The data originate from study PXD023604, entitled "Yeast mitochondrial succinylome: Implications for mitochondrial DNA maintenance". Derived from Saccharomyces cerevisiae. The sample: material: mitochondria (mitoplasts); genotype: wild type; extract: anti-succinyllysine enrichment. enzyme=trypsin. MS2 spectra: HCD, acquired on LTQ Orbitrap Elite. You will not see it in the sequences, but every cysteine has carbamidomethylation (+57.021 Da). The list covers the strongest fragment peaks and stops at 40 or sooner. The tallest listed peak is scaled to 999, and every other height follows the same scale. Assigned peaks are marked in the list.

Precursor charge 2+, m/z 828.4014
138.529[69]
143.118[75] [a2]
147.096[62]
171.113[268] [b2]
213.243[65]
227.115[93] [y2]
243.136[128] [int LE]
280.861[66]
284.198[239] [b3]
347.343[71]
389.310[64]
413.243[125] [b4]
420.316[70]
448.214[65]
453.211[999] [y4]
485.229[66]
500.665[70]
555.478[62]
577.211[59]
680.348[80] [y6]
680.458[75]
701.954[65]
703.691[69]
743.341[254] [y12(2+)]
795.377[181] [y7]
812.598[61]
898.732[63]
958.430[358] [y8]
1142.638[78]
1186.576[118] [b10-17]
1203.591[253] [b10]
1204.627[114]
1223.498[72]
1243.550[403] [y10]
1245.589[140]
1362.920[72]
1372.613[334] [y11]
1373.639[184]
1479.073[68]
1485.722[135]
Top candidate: AVLEGK[Succinyl]YDNIPEHA (highly likely, 90%)
Modified residues: succinylation on K6 | Theoretical neutral mass: 1654.7839 Da | Intensity explained: 66% | Bond coverage: 8 of 13 | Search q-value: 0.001 | Protein: ATP synthase subunit beta, mitochondrial (ATP2, P00830) | Taxon: Saccharomyces cerevisiae | Measured neutral mass: 1654.788 Da | Residues whose order the peaks leave open: A1-V2, G5-K6, N9-I10, P11-E12, H13-A14